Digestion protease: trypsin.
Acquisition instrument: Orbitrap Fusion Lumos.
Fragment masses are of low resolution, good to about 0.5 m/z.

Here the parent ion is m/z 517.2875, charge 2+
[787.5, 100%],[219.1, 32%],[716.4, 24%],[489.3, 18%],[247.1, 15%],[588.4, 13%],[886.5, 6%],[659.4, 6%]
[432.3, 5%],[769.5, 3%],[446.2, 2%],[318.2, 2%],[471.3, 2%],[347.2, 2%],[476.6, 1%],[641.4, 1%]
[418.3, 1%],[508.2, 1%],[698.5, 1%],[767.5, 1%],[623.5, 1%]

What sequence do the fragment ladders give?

Precursor m/z 517.2875 at 2+ works out to 1032.560 Da neutral mass.

The y ladder begins at 19.018 (water plus a proton) and is read from the C-terminus:
y? 432.3: +413.3 = an unread stretch
y? 489.3: +57.0 = G
y? 588.4: +99.1 = V
y? 659.4: +71.0 = A
y? 716.4: +57.0 = G
y? 787.5: +71.1 = A
y? 886.5: +99.0 = V
Going from the last y ion to the whole peptide (MH+): 147.1 = F

Take a proton (1.007) as the start and read the b series from the N-terminus:
b2 247.1: +246.1 = possibly D + M, or F + V, or M(+15.99) + V
b? 446.2: +199.1 = possibly A + K/Q

That gives FVAGAVG[413.3]; these steps do not settle the rest.

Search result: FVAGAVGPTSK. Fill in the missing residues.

Gap 413.3 -> PTSK (413.227)
The peptide's calculated mass is 1032.560 Da.

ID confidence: 99%
Annotated peaks: 219.1 [a2], 247.1 [b2], 432.3 [y4], 446.2 [b5], 471.3 [y5-H2O], 489.3 [y5], 588.4 [y6], 641.4 [y7-H2O], 659.4 [y7], 698.5 [y8-H2O], 716.4 [y8], 769.5 [y9-H2O], 787.5 [y9], 886.5 [y10]